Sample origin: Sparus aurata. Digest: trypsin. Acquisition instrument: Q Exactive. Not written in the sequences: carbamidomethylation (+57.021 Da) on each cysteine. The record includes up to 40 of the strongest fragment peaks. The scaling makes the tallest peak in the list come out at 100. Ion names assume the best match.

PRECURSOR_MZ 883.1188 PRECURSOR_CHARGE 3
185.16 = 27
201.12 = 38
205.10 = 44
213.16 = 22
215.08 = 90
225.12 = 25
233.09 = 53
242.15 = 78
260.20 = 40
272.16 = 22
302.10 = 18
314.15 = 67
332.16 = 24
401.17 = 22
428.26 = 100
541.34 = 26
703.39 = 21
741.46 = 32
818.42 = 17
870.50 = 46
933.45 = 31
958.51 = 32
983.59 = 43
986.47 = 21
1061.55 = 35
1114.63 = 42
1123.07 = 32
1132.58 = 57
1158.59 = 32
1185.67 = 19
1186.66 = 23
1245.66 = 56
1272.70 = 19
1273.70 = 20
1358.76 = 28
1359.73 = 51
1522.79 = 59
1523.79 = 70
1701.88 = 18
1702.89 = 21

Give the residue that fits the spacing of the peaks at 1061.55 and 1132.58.
Gap 71.03: alanine (A), residue mass 71.04.

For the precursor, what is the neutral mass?
Take the m/z, subtract 1.00728, multiply what remains by 3, and you get 2646.335 Da.

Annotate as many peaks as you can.
* 260.20 = y_2 +IK
* 703.39 = y_7
* 818.42 = y_8 +D
* 933.45 = y_9 +D
* 1061.55 = y_10 +K
* 1132.58 = y_11 +A
* 1245.66 = y_12 +L
* 1358.76 = y_13 +I
* 1701.88 = y_16 +DDL
* 958.51 = y_18(2+) +TL
* 1123.07 = y_21(2+) +DDV
* 1158.59 = y_22(2+) +A
* 233.09 = b_2 +MT
* 332.16 = b_3 +V
* 215.08 = b_2-18
* 314.15 = b_3-18
* 205.10 = a_2
* 201.12 = internal-TV
* 272.16 = internal-TVA
* 302.10 = internal-ADD
* 401.17 = internal-VADD
* 1702.89 = y_16 13C

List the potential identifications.
MTVADDVTLDDLILAKDDLSGADIK, firm
Likely also present: IQYSSAMLESLLPGVR (2+), giving b_2 242.15, y_4 428.26, y_5 541.34, y_7 741.46, y_8 870.50, y_9 983.59, y_10 1114.63, y_11 1185.67, y_12 1272.70, y_14 1522.79